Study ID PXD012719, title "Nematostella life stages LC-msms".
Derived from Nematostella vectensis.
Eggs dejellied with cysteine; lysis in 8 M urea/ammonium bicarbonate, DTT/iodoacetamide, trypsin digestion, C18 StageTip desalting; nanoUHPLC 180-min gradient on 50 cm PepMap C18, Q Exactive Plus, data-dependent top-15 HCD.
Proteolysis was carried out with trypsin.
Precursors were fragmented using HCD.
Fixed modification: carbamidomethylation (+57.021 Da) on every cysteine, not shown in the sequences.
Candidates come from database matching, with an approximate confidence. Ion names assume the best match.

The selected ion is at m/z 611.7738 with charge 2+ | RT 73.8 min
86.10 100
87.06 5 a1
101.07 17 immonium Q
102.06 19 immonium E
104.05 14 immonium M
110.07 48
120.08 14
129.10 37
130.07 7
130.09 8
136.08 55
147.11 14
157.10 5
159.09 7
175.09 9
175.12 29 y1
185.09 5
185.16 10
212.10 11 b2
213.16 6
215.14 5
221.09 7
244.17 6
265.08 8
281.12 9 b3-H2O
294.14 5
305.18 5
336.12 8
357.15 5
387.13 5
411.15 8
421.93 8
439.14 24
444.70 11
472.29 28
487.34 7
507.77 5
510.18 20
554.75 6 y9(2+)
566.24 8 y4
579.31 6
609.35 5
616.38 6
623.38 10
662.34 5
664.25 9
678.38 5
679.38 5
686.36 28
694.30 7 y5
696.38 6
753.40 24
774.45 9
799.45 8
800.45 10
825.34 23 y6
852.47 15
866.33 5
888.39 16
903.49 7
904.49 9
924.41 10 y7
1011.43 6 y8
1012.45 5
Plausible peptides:
1) NPSVMQEMMR (prob. 99%)
Modified residues: none | Elemental formula: C48H83N15O16S3 | Monoisotopic mass: 1221.5304 Da | Precursor mass error: +2.1 ppm | Matched intensity: 19% | Bond coverage: 7 of 9 | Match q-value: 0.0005 | From protein: Ubiquitin-like domain-containing protein (NEMVEDRAFT_v1g132153, A7SUC7) | Location: 217-226